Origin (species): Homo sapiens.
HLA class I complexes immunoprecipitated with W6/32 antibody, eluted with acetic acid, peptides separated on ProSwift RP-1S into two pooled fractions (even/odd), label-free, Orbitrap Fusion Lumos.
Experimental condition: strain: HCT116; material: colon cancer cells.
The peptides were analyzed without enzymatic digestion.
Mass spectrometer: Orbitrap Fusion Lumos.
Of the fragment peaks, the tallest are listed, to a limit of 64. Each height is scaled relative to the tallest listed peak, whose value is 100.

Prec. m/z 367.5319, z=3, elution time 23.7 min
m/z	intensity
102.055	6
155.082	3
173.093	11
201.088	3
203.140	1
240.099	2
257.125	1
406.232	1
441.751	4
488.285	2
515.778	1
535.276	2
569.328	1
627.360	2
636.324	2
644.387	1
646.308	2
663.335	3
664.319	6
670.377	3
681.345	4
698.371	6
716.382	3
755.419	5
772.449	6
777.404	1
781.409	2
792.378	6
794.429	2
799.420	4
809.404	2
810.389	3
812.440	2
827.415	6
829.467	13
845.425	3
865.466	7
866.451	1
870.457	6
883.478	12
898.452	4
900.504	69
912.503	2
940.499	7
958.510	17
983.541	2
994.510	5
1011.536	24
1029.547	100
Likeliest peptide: AEQQRRELA
Estimated confidence: tentative
Runners-up: AEQQRIRAE [tentative]
Labelled peaks for the first candidate:
102.055	6	Imm-E
155.082	3	unknown
173.093	11	a_2
201.088	3	b_2
203.140	1	y_2
240.099	2	unknown
257.125	1	int QQ
406.232	1	unknown
441.751	4	y_7-18^2
488.285	2	y_4
515.778	1	unknown
535.276	2	unknown
569.328	1	int QQRR
627.360	2	y_5-17
636.324	2	unknown
644.387	1	y_5
646.308	2	unknown
663.335	3	unknown
664.319	6	unknown
670.377	3	unknown
681.345	4	unknown
698.371	6	unknown
716.382	3	unknown
755.419	5	y_6-17
772.449	6	y_6
777.404	1	unknown
781.409	2	unknown
792.378	6	unknown
794.429	2	unknown
799.420	4	unknown
809.404	2	unknown
810.389	3	unknown
812.440	2	unknown
827.415	6	unknown
829.467	13	unknown
845.425	3	unknown
865.466	7	unknown
866.451	1	unknown
870.457	6	a_7
883.478	12	y_7-17
898.452	4	b_7
900.504	69	y_7
912.503	2	unknown
940.499	7	unknown
958.510	17	unknown
983.541	2	a_8
994.510	5	b_8-17
1011.536	24	b_8
1029.547	100	y_8